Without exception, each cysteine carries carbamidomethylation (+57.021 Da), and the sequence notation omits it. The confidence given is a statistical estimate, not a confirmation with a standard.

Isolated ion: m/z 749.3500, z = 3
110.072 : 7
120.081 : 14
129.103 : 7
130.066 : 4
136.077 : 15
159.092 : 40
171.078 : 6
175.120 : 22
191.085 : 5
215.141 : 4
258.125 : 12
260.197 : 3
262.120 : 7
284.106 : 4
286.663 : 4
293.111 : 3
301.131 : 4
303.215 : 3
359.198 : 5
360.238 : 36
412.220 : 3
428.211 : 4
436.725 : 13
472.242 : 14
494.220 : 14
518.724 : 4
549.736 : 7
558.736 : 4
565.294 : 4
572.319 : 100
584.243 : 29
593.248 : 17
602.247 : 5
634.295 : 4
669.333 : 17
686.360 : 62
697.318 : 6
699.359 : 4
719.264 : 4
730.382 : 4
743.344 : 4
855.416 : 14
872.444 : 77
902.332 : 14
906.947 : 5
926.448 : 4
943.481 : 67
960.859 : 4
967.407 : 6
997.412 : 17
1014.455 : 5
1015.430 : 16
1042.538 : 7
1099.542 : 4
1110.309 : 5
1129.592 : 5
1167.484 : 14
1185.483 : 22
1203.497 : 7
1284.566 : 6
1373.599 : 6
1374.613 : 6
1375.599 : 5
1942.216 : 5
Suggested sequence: MSQSHEDSLTSVAWNPDGKR with an M+1 precursor
How sure: high
Mods: none; Formula: C93H145N29O34S; Monoisotopic mass: 2244.0229 Da; Matched intensity: 77%; Protein: WD repeat-containing protein 26 (WDR26, Q9H7D7); Protein positions: 441-460; Precursor neutral mass: 2245.028 Da (M+1 peak); Order not shown by the fragments: M1-S8, P16-D17
Fragment annotation: imm H (110.072) | imm W (159.092) | y1 (175.120) | a2 (191.085) | internal-LT (215.141) | internal-AW (258.125) | y5^2 (286.663) | internal-WN (301.131) | y2 (303.215) | y3 (360.238) | y7-NH3^2 (428.211) | y7^2 (436.725) | y8^2 (472.242) | b10-H2O^2 (549.736) | b10^2 (558.736) | y10^2 (565.294) | y5 (572.319) | b11-H2O^2 (593.248) | b11^2 (602.247) | y6-NH3 (669.333) | y6 (686.360) | parent-NH3^3 (743.344) | y7-NH3 (855.416) | y7 (872.444) | b8 (902.332) | y8-NH3 (926.448) | y8 (943.481) | b9-H2O (997.412) | b9 (1015.430) | y9 (1042.538) | y10 (1129.592) | b11-H2O (1185.483) | b11 (1203.497) | b12-H2O (1284.566) | b13 (1373.599) | b13 13C (1374.613)

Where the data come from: The sample originates from Homo sapiens. Proteolysis: trypsin. The fragmentation method was HCD.